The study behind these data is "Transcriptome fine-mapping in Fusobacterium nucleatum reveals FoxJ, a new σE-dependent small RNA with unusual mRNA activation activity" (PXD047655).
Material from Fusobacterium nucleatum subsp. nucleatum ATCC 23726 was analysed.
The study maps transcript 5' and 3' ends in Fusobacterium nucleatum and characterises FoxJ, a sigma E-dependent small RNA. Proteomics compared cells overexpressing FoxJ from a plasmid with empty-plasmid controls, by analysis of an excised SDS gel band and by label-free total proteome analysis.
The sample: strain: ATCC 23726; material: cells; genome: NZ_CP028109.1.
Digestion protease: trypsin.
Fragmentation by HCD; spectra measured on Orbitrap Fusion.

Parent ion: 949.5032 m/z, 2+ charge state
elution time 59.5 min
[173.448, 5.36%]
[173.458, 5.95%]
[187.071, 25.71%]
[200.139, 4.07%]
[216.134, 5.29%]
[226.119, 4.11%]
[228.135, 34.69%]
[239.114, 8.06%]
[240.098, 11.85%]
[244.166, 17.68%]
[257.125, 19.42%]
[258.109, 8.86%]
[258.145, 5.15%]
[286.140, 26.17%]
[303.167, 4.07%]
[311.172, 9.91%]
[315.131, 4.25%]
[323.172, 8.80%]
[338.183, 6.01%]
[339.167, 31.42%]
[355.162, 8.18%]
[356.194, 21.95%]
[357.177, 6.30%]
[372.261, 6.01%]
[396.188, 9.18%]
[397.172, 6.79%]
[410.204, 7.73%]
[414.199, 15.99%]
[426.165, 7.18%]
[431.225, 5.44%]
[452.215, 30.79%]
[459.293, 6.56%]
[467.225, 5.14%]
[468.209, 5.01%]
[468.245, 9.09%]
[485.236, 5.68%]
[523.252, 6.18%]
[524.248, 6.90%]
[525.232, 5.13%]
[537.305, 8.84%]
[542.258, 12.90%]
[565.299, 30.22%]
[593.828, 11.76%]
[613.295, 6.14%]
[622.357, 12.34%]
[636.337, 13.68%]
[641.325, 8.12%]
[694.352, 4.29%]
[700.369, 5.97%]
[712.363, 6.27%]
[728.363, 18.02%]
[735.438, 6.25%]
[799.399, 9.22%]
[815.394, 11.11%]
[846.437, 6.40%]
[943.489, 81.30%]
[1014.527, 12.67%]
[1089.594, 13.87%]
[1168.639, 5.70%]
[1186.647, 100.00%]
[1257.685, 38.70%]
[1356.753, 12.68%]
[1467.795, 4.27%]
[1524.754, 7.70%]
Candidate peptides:
- GEVQQVAPPQEIYSKPK (confident, 99%)
Modifications: none; Error: -1.4 ppm; Bond coverage: 12 of 16; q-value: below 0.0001; Observed mass: 1896.992 Da
Ion assignments: b2 187.07 | internal VQ-CO 200.14 | internal SK 216.13 | internal PQ 226.12 | internal VQ 228.14 | internal QE-H2O 240.10 | y2 244.17 | internal QQ 257.13 | internal QE 258.11 | a3 258.15 | b3 286.14 | internal PPQ 323.17 | internal EVQ-H2O 339.17 | internal PQE 355.16 | internal VQQ 356.19 | internal EVQ 357.18 | y3 372.26 | b4-H2O 396.19 | b4-NH3 397.17 | b4 414.20 | internal PPQE 452.22 | y4 459.29 | internal PQEI 468.25 | internal EVQQ 485.24 | b5-H2O 524.25 | b5-NH3 525.23 | b5 542.26 | internal PPQEI 565.30 | y10(2+) 593.83 | y5 622.36 | b6 641.33 | b7-H2O 694.35 | b7 712.36 | internal PPQEIY 728.36 | y6 735.44 | y9 1089.59 | y10-H2O 1168.64 | y10 1186.65 | y11 1257.69 | y12 1356.75 | y13-NH3 1467.80